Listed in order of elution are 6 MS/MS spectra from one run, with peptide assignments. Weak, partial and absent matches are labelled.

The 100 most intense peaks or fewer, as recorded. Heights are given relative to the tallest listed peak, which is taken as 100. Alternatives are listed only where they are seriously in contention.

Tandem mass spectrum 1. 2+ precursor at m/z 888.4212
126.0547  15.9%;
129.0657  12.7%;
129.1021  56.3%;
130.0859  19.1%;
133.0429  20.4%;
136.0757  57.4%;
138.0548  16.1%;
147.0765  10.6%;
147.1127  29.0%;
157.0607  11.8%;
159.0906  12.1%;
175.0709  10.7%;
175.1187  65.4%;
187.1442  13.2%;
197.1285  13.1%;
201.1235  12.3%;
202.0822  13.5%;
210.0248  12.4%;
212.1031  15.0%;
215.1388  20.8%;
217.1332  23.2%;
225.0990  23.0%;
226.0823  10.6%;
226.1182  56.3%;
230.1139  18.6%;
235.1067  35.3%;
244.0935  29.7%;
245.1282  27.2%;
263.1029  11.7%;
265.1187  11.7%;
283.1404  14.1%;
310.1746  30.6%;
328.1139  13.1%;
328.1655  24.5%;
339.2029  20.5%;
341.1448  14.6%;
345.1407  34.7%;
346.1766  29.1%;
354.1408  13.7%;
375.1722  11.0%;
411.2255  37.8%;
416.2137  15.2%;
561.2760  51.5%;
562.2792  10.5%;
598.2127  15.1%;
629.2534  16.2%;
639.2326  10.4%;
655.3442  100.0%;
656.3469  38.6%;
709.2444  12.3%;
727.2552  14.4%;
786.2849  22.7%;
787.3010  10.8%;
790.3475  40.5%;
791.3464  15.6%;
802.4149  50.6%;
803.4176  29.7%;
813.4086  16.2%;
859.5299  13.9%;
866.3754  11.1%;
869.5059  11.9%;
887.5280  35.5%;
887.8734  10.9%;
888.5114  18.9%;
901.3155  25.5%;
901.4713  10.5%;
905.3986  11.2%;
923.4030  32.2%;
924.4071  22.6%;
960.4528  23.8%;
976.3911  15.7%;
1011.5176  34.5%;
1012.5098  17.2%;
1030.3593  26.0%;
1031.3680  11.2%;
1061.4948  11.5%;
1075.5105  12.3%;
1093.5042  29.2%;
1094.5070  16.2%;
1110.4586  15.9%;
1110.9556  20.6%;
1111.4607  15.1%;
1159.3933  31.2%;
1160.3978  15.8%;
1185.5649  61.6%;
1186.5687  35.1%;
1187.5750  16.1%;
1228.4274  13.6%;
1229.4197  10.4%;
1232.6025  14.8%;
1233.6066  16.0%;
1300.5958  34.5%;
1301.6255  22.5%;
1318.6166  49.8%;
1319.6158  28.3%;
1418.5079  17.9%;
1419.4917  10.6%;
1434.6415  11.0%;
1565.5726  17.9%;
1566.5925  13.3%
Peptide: ITQDPQGLGSW[+31.9898]EAWR
Confidence: 50%
Other contenders: ITQDPQGLGSWEAW[+31.9898]R (40%)
The peaks do not settle the modification site.
Interpreted peaks, assuming the first: W immonium = 159.0906 | y1 = 175.1187 | a2 = 187.1442 | b2-H2O = 197.1285 | b2 = 215.1388 | y4 = 561.2760 | y4 M+1 = 562.2792 | y6 = 866.3754 | y7-H2O = 905.3986 | y7 = 923.4030 | y7 M+1 = 924.4071 | y9 = 1093.5042 | y9 M+1 = 1094.5070 | y11-H2O = 1300.5958 | y11 = 1318.6166 | y11 M+1 = 1319.6158

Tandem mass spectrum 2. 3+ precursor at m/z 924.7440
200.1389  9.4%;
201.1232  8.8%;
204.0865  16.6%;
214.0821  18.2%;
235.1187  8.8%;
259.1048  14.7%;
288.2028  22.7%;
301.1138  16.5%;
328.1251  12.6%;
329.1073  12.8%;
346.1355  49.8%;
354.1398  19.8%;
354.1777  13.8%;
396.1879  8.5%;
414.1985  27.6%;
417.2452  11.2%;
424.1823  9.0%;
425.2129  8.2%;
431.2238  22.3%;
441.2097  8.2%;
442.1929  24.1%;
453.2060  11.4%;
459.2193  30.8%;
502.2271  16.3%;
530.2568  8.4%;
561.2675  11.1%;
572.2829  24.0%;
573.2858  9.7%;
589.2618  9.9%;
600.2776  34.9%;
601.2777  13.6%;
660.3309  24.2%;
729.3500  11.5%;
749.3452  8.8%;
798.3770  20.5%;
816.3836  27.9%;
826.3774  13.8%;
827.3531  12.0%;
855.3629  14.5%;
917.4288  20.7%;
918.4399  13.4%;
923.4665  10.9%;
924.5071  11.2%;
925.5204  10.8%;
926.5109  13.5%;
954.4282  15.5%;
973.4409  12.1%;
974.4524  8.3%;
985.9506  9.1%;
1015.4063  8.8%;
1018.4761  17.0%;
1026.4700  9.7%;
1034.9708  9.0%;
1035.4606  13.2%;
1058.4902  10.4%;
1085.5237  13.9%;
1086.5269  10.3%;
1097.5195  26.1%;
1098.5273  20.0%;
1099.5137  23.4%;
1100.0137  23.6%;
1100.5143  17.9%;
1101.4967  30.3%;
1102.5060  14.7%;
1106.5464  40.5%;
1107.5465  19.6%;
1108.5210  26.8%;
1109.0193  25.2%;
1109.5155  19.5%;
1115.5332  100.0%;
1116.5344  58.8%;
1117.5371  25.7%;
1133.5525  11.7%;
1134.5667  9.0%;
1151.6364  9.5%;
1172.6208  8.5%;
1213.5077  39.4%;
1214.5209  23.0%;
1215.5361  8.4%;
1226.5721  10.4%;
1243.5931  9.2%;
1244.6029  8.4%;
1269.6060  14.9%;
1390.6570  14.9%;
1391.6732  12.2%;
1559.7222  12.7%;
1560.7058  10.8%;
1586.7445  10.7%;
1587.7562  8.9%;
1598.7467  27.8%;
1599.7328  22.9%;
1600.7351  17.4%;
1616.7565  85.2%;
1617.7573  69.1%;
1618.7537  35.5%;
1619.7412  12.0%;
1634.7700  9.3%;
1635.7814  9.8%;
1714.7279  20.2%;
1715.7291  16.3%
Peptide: SSGNIFVSEHPEFQPTTSS[+79.9663]NEEIR
Confidence: 90%
Other contenders: SSGNIFVSEHPEFQPTTS[+79.9663]SNEEIR (5%)
The peaks do not settle the modification site.
Interpreted peaks, assuming the first: b3-H2O = 214.0821 | int HP = 235.1187 | int SGN = 259.1048 | y2 = 288.2028 | b4-H2O = 328.1251 | b4-NH3 = 329.1073 | b4 = 346.1355 | int SEH = 354.1398 | y3 = 417.2452 | a5 = 431.2238 | b5-H2O = 441.2097 | b5-NH3 = 442.1929 | int VSEH = 453.2060 | b5 = 459.2193 | int PEFQ = 502.2271 | b6-NH3 = 589.2618 | y5 = 660.3309 | y6-H3PO4 = 729.3500 | y7-H3PO4 = 816.3836 | y8-H3PO4 = 917.4288 | y8-H3PO4 M+1 = 918.4399 | b18++ = 973.4409 | y8 = 1015.4063 | y9-H3PO4 = 1018.4761 | b10 = 1058.4902 | y19-H3PO4++ = 1108.5210 | y19-H3PO4++ M+1 = 1109.0193 | y19-H3PO4++ M+2 = 1109.5155 | y10-H3PO4 = 1115.5332 | y10-H3PO4 M+1 = 1116.5344 | y10-H3PO4 M+2 = 1117.5371 | y10 = 1213.5077 | y10 M+1 = 1214.5209 | y11-H3PO4 = 1243.5931 | y11-H3PO4 M+1 = 1244.6029 | y12-H3PO4 = 1390.6570 | b14 = 1559.7222 | y14-H3PO4 = 1616.7565 | y14-H3PO4 M+1 = 1617.7573 | y14-H3PO4 M+2 = 1618.7537 | y14 = 1714.7279 | y14 M+1 = 1715.7291

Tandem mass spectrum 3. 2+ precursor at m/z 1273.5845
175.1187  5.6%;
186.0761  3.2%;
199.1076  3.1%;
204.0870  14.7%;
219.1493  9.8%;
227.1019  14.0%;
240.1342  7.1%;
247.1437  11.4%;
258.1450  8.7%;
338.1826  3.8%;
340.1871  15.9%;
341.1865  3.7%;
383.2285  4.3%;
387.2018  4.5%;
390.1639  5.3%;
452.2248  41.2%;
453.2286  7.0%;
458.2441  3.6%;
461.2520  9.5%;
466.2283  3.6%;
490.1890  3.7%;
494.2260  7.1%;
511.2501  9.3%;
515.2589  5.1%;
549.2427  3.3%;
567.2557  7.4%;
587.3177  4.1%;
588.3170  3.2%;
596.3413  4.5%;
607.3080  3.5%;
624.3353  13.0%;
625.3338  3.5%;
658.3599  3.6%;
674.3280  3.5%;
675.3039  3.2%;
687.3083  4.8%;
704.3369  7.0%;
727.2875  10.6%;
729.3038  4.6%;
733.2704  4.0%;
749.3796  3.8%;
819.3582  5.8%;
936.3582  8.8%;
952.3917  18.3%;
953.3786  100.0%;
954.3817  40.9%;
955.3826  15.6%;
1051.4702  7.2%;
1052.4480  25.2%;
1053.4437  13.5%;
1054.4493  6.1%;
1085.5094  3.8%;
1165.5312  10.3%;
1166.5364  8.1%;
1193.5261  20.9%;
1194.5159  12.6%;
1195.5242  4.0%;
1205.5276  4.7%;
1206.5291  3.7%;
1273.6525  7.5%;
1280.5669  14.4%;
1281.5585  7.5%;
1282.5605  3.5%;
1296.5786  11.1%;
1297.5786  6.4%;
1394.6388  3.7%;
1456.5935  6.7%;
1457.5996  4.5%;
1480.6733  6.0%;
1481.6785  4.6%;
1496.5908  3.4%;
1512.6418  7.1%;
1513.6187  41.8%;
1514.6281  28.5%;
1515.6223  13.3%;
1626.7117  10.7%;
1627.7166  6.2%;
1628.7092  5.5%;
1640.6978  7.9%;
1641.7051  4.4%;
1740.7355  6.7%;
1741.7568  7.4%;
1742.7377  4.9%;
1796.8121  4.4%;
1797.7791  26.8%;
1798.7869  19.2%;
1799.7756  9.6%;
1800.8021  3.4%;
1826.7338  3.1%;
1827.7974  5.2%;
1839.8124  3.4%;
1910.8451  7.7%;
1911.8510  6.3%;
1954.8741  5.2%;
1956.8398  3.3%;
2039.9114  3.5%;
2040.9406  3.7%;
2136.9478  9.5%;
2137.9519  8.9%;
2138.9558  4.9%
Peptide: VFYPELGNIGC[+57.0215]MIVPEC[+57.0215]N[+0.9840]NYR
Confidence: 99%
Interpreted peaks: y1 = 175.1187 | int PE-CO = 199.1076 | a2 = 219.1493 | int PE = 227.1019 | b2 = 247.1437 | y2 = 338.1826 | int PEL = 340.1871 | int YPE = 390.1639 | y3 = 452.2248 | y3 M+1 = 453.2286 | int PELGN = 511.2501 | y4-H2O = 549.2427 | y4 = 567.2557 | int PELGNI = 624.3353 | int PELGNI M+1 = 625.3338 | y5 = 727.2875 | b6 = 749.3796 | y7-NH3 = 936.3582 | y7 = 953.3786 | y7 M+1 = 954.3817 | y7 M+2 = 955.3826 | y8 = 1052.4480 | y8 M+1 = 1053.4437 | y8 M+2 = 1054.4493 | y9 = 1165.5312 | y9 M+1 = 1166.5364 | y10 = 1296.5786 | y10 M+1 = 1297.5786 | y11 = 1456.5935 | y11 M+1 = 1457.5996 | y12-NH3 = 1496.5908 | y12 = 1513.6187 | y12 M+1 = 1514.6281 | y12 M+2 = 1515.6223 | y13 = 1626.7117 | y13 M+1 = 1627.7166 | y13 M+2 = 1628.7092 | y14 = 1740.7355 | y15 = 1797.7791 | y15 M+1 = 1798.7869 | y15 M+2 = 1799.7756 | y16 = 1910.8451 | y16 M+1 = 1911.8510 | y17 = 2039.9114 | y18 = 2136.9478 | y18 M+1 = 2137.9519 | y18 M+2 = 2138.9558

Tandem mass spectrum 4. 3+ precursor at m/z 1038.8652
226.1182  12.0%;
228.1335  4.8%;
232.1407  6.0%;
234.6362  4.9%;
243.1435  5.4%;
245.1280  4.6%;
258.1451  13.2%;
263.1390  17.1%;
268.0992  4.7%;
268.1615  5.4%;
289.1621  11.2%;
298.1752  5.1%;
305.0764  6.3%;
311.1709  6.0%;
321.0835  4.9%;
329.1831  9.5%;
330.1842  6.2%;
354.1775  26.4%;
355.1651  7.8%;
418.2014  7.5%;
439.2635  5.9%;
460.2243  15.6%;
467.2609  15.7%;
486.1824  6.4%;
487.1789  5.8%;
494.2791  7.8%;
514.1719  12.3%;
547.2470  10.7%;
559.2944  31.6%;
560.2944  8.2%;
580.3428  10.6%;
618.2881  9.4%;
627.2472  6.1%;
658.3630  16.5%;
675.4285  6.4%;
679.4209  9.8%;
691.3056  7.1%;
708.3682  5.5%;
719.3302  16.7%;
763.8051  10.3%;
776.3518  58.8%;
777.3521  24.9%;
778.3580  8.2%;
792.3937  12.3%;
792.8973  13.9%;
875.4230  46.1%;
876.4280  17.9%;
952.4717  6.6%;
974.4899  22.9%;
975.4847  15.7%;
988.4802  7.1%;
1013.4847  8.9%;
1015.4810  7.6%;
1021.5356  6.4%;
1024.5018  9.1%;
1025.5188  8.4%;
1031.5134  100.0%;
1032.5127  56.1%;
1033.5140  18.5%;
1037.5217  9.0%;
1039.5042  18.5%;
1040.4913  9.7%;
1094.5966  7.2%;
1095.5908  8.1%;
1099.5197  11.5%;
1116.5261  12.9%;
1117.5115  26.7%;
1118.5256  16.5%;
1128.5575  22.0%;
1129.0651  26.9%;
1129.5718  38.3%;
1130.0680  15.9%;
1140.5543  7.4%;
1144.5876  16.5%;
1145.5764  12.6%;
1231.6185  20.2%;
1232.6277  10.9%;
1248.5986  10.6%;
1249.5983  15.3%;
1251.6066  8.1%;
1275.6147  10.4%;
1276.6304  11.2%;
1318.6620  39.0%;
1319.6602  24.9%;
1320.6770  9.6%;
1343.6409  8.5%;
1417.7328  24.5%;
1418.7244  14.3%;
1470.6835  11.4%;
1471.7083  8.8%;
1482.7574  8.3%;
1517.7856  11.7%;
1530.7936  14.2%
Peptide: SGLAMVVN[+0.9840]GSAEPGAQLLVSSIGVVGTAEENR via the M+1 peak
Confidence: 90%
Interpreted peaks: int PGA = 226.1182 | b3 = 258.1451 | y2 = 289.1621 | b4-H2O = 311.1709 | b4 = 329.1831 | int MVV = 330.1842 | int PGAQ = 354.1775 | y3 = 418.2014 | b5 = 460.2243 | int PGAQL = 467.2609 | y4 = 547.2470 | b6 = 559.2944 | b6 M+1 = 560.2944 | int PGAQLL = 580.3428 | y5 = 618.2881 | b7 = 658.3630 | y6 = 719.3302 | y7 = 776.3518 | y7 M+1 = 777.3521 | y7 M+2 = 778.3580 | y8 = 875.4230 | y8 M+1 = 876.4280 | y9 = 974.4899 | y9 M+1 = 975.4847 | b11 = 988.4802 | y10-H2O = 1013.4847 | y10 = 1031.5134 | y10 M+1 = 1032.5127 | y10 M+2 = 1033.5140 | b12-H2O = 1099.5197 | b12 = 1117.5115 | y11 = 1144.5876 | y12 = 1231.6185 | y12 M+1 = 1232.6277 | y13 = 1318.6620 | y13 M+1 = 1319.6602 | y14 = 1417.7328 | y14 M+1 = 1418.7244 | b16 = 1470.6835 | y15 = 1530.7936

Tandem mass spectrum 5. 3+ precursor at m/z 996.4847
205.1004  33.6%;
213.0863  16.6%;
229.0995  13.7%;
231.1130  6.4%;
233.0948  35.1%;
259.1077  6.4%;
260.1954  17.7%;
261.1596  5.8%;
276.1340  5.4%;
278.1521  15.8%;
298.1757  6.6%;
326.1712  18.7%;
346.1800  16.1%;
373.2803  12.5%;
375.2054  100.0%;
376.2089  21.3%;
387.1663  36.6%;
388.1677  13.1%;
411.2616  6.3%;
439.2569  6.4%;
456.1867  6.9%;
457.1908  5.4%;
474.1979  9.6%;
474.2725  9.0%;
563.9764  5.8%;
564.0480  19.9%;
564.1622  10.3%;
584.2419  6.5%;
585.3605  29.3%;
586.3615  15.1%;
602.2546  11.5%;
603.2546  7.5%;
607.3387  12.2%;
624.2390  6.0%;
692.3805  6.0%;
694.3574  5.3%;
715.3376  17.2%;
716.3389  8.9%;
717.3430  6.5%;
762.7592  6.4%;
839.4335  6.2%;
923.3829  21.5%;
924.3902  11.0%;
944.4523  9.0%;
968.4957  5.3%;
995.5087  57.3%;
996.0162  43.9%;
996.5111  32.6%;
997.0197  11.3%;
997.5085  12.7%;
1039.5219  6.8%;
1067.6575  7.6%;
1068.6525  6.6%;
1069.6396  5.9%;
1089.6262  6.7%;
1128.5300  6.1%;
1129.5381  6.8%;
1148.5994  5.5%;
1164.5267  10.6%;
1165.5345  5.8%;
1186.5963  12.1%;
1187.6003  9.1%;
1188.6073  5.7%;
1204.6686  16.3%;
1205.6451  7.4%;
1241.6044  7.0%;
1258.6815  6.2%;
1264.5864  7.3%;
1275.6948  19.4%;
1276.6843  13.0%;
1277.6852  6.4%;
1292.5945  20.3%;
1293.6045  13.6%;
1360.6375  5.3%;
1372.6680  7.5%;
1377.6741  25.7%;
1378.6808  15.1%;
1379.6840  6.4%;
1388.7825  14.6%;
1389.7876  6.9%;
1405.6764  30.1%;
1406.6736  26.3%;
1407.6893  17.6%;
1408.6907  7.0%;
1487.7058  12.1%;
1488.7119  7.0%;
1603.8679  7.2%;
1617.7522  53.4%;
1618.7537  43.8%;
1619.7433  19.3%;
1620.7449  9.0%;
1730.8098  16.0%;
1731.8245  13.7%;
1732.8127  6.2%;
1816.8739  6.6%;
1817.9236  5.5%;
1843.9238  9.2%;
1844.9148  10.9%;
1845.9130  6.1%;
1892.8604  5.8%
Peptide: TMLFNIHSLEWDKELC[+57.0215]EFFAVPMK via the M+2 peak
Confidence: 99%
Interpreted peaks: a2 = 205.1004 | b2 = 233.0948 | y2 = 278.1521 | b3 = 346.1800 | y3 = 375.2054 | y3 M+1 = 376.2089 | y4 = 474.2725 | y6 = 692.3805 | y7 = 839.4335 | b8 = 944.4523 | y8 = 968.4957 | b9-H2O = 1039.5219 | y9 = 1128.5300 | y9 M+1 = 1129.5381 | b10 = 1186.5963 | b10 M+1 = 1187.6003 | b10 M+2 = 1188.6073 | y10 = 1241.6044 | b11 = 1372.6680 | b12 = 1487.7058 | b12 M+1 = 1488.7119

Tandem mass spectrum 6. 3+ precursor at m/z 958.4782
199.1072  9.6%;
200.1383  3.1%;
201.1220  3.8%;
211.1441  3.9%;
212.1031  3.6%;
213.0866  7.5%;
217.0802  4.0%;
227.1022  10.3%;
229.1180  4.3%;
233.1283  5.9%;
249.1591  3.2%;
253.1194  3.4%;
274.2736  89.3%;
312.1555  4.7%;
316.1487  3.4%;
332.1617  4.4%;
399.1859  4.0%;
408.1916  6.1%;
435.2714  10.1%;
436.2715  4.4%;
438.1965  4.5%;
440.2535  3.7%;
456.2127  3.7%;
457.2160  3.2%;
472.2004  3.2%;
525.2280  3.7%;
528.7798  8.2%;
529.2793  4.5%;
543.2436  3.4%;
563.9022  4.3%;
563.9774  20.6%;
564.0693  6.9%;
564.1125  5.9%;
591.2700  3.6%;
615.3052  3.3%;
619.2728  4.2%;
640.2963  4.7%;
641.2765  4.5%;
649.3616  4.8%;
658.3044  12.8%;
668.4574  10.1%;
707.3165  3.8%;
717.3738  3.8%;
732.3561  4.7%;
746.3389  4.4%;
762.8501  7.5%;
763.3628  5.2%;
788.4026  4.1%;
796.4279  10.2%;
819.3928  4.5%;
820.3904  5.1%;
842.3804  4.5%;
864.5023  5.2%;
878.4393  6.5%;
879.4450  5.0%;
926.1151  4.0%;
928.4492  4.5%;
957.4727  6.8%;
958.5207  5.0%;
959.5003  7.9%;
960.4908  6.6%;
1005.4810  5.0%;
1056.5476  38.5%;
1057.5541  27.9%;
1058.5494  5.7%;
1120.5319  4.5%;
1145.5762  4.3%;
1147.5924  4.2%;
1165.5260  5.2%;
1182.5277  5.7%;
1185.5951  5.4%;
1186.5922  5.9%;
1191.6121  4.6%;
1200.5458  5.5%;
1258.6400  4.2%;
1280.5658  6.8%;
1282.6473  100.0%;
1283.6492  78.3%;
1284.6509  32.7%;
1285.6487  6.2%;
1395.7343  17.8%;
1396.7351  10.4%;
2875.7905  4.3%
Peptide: SVEENVSPDVGSYILPEPYFVDFLR via the M+2 peak
Confidence: 90%
Interpreted peaks: int PDV = 312.1555 | b3 = 316.1487 | int VSPD = 399.1859 | int PYF = 408.1916 | y3 = 435.2714 | y3 M+1 = 436.2715 | int PDVGS = 456.2127 | int VEEN = 472.2004 | y8++ = 528.7798 | y8++ M+1 = 529.2793 | int PDVGSY = 619.2728 | b6-H2O = 640.2963 | b6-NH3 = 641.2765 | y5 = 649.3616 | b6 = 658.3044 | y6 = 796.4279 | b8 = 842.3804 | y8 = 1056.5476 | y8 M+1 = 1057.5541 | y8 M+2 = 1058.5494 | b12-H2O = 1182.5277 | y9 = 1185.5951 | y9 M+1 = 1186.5922 | b12 = 1200.5458 | y10 = 1282.6473 | y10 M+1 = 1283.6492 | y10 M+2 = 1284.6509 | y10 M+3 = 1285.6487 | y11 = 1395.7343 | y11 M+1 = 1396.7351

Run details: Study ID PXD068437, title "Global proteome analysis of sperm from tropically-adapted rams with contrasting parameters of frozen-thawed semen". The biological source of the sample is Ovis aries. Washed sperm lysed in urea buffer, acetone-precipitated, reduced with DTT, alkylated with iodoacetamide, trypsin digested, C18 desalted; nano-UHPLC C18 with 170 min gradient, Q Exactive Plus, positive-mode DDA top-20 HCD, technical duplicates. Conditions of this sample: strain: hair sheep. enzyme=trypsin. Note that the instrument was Q Exactive Plus.